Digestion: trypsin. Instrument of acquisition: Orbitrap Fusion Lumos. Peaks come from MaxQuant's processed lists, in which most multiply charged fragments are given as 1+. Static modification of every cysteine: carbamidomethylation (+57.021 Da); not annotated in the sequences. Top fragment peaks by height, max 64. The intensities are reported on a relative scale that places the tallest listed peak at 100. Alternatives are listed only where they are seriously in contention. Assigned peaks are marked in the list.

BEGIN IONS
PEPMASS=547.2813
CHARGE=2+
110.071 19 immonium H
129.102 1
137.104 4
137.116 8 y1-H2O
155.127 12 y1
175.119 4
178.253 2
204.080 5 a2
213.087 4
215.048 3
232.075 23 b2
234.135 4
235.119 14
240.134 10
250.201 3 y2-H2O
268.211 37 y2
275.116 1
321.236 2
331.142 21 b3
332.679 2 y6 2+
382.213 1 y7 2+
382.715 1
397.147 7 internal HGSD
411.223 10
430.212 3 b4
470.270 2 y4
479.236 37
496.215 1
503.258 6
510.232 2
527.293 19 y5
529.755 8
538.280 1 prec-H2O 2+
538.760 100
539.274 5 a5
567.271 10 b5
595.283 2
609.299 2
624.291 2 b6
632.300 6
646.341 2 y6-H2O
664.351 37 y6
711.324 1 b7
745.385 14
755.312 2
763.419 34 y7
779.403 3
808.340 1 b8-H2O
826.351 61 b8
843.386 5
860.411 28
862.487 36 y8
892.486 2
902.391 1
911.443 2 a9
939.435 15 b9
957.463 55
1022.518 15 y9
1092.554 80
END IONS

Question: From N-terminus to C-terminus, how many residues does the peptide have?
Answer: Its length is 10 residues.

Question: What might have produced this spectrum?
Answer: ACVVHGSDLK[Label:13C(6)15N(2)]
Assignment confidence: near certain, 99%

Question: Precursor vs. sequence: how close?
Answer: Since the calculated m/z is 547.2811, the error works out to +0.3 ppm.